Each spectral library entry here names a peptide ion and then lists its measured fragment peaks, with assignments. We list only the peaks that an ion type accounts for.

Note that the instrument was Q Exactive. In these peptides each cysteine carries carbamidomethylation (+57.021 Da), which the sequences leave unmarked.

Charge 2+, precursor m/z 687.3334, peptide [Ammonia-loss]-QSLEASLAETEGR
102.056 28 imm E
158.093 4 y1-NH3
175.119 11 y1
201.087 7 EA internal
232.141 33 y2
243.134 43 LE internal
284.160 8 a3
294.145 21 b3-H2O
312.156 35 b3
314.171 13 LEA internal
361.185 10 y3
413.206 8 a4
441.199 57 b4
462.231 36 y4
494.225 5 b5-H2O
512.236 17 b5
573.263 6 y5-H2O
581.257 18 b6-H2O
591.275 41 y5
599.267 8 b6
644.297 4 y6-H2O
662.312 100 y6
694.340 4 b7-H2O
775.397 51 y7
844.412 6 y8-H2O
862.428 87 y8
915.457 9 y9-H2O
933.466 65 y9
1044.490 5 y10-H2O
1062.515 8 y10
Posterior probability: 0.99

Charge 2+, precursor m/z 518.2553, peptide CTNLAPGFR
86.097 31 imm L/I
120.081 8 imm F
133.043 45 a1
175.119 19 y1
200.139 7 NL-CO internal
216.097 7 TN internal
228.134 8 NL internal
234.090 34 a2
244.074 11 b2-H2O
262.085 29 b2
358.117 16 b3-H2O
376.128 26 b3
459.234 29 y4-NH3
476.261 100 y4
489.214 10 b4
530.272 5 y5-NH3
547.298 60 y5
660.384 26 y6
757.399 9 y7-NH3
774.425 59 y7
875.472 11 y8
Posterior probability: 0.99